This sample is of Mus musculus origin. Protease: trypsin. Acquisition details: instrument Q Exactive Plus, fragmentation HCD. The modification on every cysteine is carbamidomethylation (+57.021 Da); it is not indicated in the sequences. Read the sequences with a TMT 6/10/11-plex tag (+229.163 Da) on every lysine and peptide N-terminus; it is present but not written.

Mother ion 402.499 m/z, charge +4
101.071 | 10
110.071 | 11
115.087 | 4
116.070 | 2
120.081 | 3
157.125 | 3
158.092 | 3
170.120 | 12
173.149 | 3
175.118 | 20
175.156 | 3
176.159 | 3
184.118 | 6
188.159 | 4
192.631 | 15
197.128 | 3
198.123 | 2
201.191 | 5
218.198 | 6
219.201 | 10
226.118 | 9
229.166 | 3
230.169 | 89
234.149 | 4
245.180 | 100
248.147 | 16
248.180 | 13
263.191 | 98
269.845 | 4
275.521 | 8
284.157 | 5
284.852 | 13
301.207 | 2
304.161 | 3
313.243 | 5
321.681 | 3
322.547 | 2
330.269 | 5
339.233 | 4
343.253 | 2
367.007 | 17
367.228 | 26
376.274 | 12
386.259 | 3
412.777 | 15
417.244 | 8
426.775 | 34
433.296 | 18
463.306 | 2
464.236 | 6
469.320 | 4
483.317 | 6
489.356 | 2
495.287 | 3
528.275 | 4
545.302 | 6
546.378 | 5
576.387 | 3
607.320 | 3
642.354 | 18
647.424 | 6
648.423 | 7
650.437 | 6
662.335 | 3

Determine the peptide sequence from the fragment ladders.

The precursor appears at m/z 402.499 with charge 4+; its neutral mass is 1605.967 Da.

Here is the y series, read from the C-terminus and starting from water plus a proton (19.018):
y1 175.118: +156.100 = R
y2 304.161: +129.043 = E
y3 417.244: +113.083 = L/I
y4 545.302: +128.058 = Q
y5 642.354: +97.052 = P
From the final y ion to the full peptide (MH+): 964.62 = an unassigned stretch

b-ion series, N-terminus onward, starting at 1.007 (a proton):
b1 367.228: +366.221 = H with the terminal +229.16
b2 495.287: +128.059 = Q

Joining the ladders at b 495.287 and y 642.354: 470.34 = maybe K(+229.16) + L/I; order not shown

From these steps alone: HQ[470.34]PQLER. L is written for L/I.

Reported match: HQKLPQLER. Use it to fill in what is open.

- K(tmt)L: calculated 470.342, observed 470.34
Calculated mass 1605.972 Da; observed 1605.967 Da.

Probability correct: 0.99
Annotation:
y1	175.12
y2	304.16
y3	417.24
y4	545.30
y5	642.35
y5++	321.68
b1	367.23
b1++	184.12
b2	495.29
b2++	248.15
b3++	426.78
b3+++	284.85
b4++	483.32
b4+++	322.55
y1-NH3	158.09
y4-NH3	528.28
a1	339.23
imm(Q)	101.07
imm(H)	110.07
cleaved tag	230.17